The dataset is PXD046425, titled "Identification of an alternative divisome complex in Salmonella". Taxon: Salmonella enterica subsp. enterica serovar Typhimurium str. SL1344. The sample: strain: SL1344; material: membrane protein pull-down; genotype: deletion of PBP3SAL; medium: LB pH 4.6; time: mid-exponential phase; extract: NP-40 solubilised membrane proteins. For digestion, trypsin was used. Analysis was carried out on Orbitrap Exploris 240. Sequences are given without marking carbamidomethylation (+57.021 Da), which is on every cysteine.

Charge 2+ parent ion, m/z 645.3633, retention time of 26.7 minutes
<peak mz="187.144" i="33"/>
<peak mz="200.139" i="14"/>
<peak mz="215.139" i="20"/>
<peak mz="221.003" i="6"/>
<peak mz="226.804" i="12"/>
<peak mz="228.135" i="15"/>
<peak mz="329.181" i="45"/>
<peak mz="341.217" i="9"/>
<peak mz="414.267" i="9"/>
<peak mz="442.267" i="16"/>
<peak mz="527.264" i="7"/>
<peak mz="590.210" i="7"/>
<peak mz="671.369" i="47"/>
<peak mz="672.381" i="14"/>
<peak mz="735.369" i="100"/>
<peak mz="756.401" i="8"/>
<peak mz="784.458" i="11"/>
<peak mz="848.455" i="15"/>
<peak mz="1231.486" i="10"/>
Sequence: TLNLIPSM(+15.99)ASVK
Confidence: very likely
Mods: oxidation on M8; Calculated mass: 1288.7061 Da; Error: +4.6 ppm; Cleavages seen: 4 of 11; Observed mass: 1288.712 Da
Ions assigned: 735.369: y7 | 848.455: y8 | 215.139: b2 | 329.181: b3 | 442.267: b4 | 671.369: y7-CH4SO | 784.458: y8-CH4SO | 187.144: a2 | 200.139: int(LN-CO) | 228.135: int(LN) | 341.217: int(LNL)